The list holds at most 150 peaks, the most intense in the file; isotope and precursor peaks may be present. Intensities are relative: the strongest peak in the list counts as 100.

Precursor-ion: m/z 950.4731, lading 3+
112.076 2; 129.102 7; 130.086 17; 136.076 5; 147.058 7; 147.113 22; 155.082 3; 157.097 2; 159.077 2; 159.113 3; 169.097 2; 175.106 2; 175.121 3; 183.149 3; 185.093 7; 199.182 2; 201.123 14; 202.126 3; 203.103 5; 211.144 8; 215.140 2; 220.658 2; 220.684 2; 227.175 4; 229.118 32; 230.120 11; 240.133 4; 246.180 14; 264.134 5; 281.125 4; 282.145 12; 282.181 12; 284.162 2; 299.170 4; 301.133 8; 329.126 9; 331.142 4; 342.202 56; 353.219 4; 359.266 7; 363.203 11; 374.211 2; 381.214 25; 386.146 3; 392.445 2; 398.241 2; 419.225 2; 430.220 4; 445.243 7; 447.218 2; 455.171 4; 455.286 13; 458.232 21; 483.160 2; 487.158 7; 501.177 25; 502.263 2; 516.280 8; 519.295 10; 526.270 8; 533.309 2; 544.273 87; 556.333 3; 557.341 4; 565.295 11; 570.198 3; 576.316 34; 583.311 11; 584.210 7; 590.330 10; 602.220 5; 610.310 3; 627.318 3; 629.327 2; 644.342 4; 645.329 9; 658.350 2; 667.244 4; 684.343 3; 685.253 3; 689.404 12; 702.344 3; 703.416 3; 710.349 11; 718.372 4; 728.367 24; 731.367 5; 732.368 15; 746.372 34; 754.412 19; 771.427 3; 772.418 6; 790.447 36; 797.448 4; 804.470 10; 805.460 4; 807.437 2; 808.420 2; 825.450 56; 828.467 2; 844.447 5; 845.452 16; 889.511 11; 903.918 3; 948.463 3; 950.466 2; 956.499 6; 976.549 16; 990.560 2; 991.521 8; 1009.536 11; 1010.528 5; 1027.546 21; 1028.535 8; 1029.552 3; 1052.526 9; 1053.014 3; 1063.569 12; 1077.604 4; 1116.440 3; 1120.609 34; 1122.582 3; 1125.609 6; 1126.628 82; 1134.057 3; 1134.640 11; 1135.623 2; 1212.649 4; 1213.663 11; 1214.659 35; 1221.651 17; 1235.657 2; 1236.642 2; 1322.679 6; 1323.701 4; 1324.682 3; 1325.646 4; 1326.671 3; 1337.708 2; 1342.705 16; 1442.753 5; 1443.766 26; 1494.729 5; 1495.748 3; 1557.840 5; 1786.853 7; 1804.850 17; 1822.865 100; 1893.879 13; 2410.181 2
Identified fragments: y1 (147.11) | y2 (246.18) | y3 (359.27) | y4 (519.30) | y5 (576.32) | y6 (689.40) | y7 (790.45) | y8 (889.51) | y9 (976.55) | y10 (1063.57) | y11 (1120.61) | y12 (1221.65) | y13 (1322.68) | y15 (1494.73) | y18 (1822.87) | y19 (1893.88) | y21^2 (1052.53) | y22^2 (1134.06) | b2 (203.10) | b6 (583.31) | b7 (746.37) | b9 (956.50) | b10 (1027.55) | b18 (1786.85) | y1-H2O (129.10) | y1-NH3 (130.09) | y4-NH3 (502.26) | y14-H2O^2 (710.35) | y18-H2O (1804.85) | b2-H2O (185.09) | b3-H2O (282.15) | b6-H2O (565.30) | b7-H2O (728.37) | b10-H2O (1009.54) | a2 (175.11) | a7 (718.37) | internal-PG (155.08) | internal-TG (159.08) | internal-AP (169.10) | internal-PL-CO (183.15) | internal-VT (201.12) | internal-PL (211.14) | internal-TL (215.14) | internal-PLA (282.18) | internal-PSV (284.16) | internal-PGC(+71.04) (329.13) | internal-LGC(+57.02) (331.14) | internal-PPSV (381.21) | internal-PGC(+71.04)G (386.15) | internal-YPLA (445.24) | internal-PGC(+71.04)GD (501.18) | internal-PPSVY (544.27) | internal-PGC(+71.04)GDT (602.22) | imm(Y) (136.08) | internal-VT iso1 (202.13)
Best candidate: TTPPSVYPLAPGC(+71.04)GDTTGSSVTLGC(+57.02)LVK [70%]

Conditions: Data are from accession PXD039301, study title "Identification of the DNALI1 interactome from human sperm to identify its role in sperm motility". The sample derives from Homo sapiens. Sample details: material: sperm; treatment: anti-DNALI1 immunoprecipitation; extract: immunoprecipitate, in-gel digest. Peptides were generated by digestion with trypsin. Instrument of acquisition: Orbitrap Fusion. These are deconvoluted peaks, so an ion of higher charge, the precursor included, can appear at its 1+ m/z.